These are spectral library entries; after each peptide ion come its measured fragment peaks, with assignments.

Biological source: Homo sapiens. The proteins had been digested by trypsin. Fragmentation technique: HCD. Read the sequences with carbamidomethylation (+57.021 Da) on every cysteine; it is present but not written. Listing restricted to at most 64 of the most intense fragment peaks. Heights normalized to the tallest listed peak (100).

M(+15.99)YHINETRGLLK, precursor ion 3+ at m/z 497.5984
101.071 13
102.055 20 E immonium
104.071 15
110.072 80 H immonium
120.081 24
122.081 34
129.102 100 y(1)-18
130.086 97 y(1)-17
136.076 62 Y immonium
147.113 100 y(1)
173.129 22
185.165 31
191.048 27
199.180 44
201.123 17
213.159 11
219.112 31
223.108 47
223.155 33
227.175 21
244.165 11
247.107 12 b(2)-64
251.103 14
251.150 26
258.144 17
260.196 20 y(2)
276.156 20
283.112 40 a(2)
301.130 17
310.176 11
311.107 11 b(2)
344.229 41 y(6)^2
384.168 22 b(3)-64
394.232 21 y(10)^3
447.250 11
448.164 16 b(3)
461.246 31
465.771 15 y(8)^2
470.591 44
473.240 13
476.267 27 parent-64^3
506.730 25
522.315 30 y(9)^2
531.311 14
559.762 21 b(9)^2
561.775 17
570.801 10
575.783 15
584.297 13
590.843 72 y(10)^2
602.301 35
616.297 37 b(10)^2
617.291 17
669.272 19
672.846 14 b(11)^2
687.449 11 y(6)
756.427 18
768.340 69
774.431 16
784.435 19
881.419 16
897.509 13
930.540 32 y(8)
1043.601 12
Probability: 99%

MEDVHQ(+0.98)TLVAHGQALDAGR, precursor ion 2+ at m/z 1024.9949
110.072 19 H immonium
134.895 3
175.120 5 y(1)
176.564 3
202.961 6
237.135 5 internal VH
261.091 5 b(2)
267.109 14 internal HQ(+0.98)
303.177 100 y(3)
310.336 3
334.531 4
376.118 20 b(3)
418.207 17 y(4)
447.194 5
488.554 4
499.745 5
523.719 4
531.285 7 y(5)
580.317 4
584.249 25 a(5)
591.066 4
599.860 22
602.325 8 y(6)
612.246 39 b(5)
720.408 4
730.384 5 y(7)
741.287 50 b(6)
787.405 70 y(8)
787.904 84 y(15)^2
811.847 5
824.319 7 b(7)-18
837.443 46 y(16)^2
842.342 21 b(7)
884.172 4
894.952 7 y(17)^2
895.449 20
908.456 20
924.462 62 y(9)
927.425 4 a(8)
936.881 7
937.397 25 b(8)-18
938.417 6
955.421 28 b(8)
959.470 5 y(18)^2
995.501 97 y(10)
1015.987 48 parent-18^2
1054.484 47 b(9)
1094.577 51 y(11)
1125.514 31 b(10)
1207.668 23 y(12)
1208.650 12
1262.580 17 b(11)
1272.631 6
1308.703 61 y(13)
1309.685 24
1348.320 5
1437.741 27 y(14)
1447.665 5 b(13)
1574.807 6 y(15)
1575.786 5
1746.813 22 b(16)
Probability: 99%

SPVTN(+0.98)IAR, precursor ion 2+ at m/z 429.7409
120.083 3
128.109 2
129.104 12
130.088 5
136.078 3
143.120 1
147.115 5
155.084 2
157.099 35 a(2)
157.136 3 internal IA-28
158.094 2 y(1)-17
169.136 23 internal PV-28
173.095 1
173.131 32 internal VT-28
175.121 15 y(1)
183.115 1 internal VT-18
185.094 26 b(2)
185.131 3 internal IA
185.167 10
197.131 11 internal PV
199.183 3
201.126 14 internal VT
208.956 37
210.953 12
213.162 3
217.084 3 internal TN(+0.98)
229.132 4 y(2)-17
242.154 1
246.159 4 y(2)
266.153 4 b(3)-18
271.154 1
272.162 4
284.013 1
284.162 6 b(3)
298.180 1 internal PVT
316.153 1 internal VTN(+0.98)
318.926 6
320.924 6
342.218 1 y(3)-17
359.032 3
359.245 27 y(3)
377.222 1 y(7)-18^2
385.215 1 b(4)
386.226 11 y(7)^2
393.229 1
472.293 1
474.273 20 y(4)
506.265 2
508.260 3
531.297 3
560.322 6
575.322 100 y(5)
585.308 1
586.828 1
588.354 9
600.388 3
619.353 4
632.315 1
642.369 1
656.384 3 y(6)-18
659.391 41
674.392 65 y(6)
756.445 3
771.444 5 y(7)
Probability: 99%

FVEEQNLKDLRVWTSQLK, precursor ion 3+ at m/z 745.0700
120.081 88 F immonium
129.103 21 y(1)-18
130.066 3
130.087 17 y(1)-17
136.077 3
147.113 20 y(1)
159.092 5 W immonium
169.134 2
175.120 3
183.113 2
185.166 19
187.145 2
197.128 3
201.124 3 internal VE-28
202.514 2
213.160 4
219.150 100 a(2)
229.118 5 internal VE
241.082 5
242.187 4 y(2)-18
247.145 27 b(2)
253.166 3
260.197 17 y(2)
260.222 2
299.062 3
354.140 3
356.139 2
369.142 11
371.230 4 y(3)-17
456.291 3
475.288 4 y(4)
481.238 3
488.957 2
560.318 3
561.324 3
565.840 37 y(9)^2
576.336 4 y(5)
596.265 3
675.334 4
728.365 3
743.419 3
747.913 3
762.422 3 y(6)
789.393 4
790.386 3
801.459 4
839.397 5
840.386 4
857.402 10
860.431 9
871.483 4
930.507 3
984.566 5
985.553 14
986.028 5
994.037 4 y(16)^2
994.539 19
1046.495 3
1097.578 3
1103.537 15 b(9)
1130.664 12 y(9)
1245.712 4 y(10)
1276.543 3
1736.777 4
Probability: 99%